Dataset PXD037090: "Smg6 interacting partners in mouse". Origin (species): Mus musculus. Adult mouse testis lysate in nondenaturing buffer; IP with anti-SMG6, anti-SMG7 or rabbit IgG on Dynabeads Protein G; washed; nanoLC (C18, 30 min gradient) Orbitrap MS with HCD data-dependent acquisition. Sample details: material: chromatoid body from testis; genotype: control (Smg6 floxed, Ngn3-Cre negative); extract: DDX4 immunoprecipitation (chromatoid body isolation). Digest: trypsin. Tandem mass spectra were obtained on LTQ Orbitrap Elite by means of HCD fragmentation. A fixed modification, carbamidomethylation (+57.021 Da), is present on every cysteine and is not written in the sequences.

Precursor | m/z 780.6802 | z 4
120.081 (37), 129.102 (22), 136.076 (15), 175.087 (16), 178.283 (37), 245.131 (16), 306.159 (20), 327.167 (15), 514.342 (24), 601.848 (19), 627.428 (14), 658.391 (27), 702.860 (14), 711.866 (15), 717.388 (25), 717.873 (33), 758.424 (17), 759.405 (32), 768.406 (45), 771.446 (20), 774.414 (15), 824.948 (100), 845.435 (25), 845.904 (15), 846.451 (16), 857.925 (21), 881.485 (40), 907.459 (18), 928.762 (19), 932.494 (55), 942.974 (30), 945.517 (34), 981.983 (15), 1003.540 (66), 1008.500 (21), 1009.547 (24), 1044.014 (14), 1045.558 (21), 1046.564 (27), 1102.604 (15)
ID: ALQSDKEVEAHLTLLLQQVASQENTLLK (confidence 0.90)
Mods: none
Calculated mass: 3118.6874 Da
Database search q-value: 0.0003
Source protein: Structural maintenance of chromosomes protein 1B (Smc1b, Q920F6)
Location: 987-1014
Observed mass: 3118.692 Da
Ion assignments:
- 932.494: y8
- 1003.540: y9 +A
- 1102.604: y10 +V
- 711.866: b13++
- 768.406: b14++ +L
- 824.948: b15++ +L
- 881.485: b16++ +L
- 945.517: b17++ +Q
- 1009.547: b18++ +Q
- 129.102: y1-H2O
- 702.860: b13-H2O++
- 759.405: b14-H2O++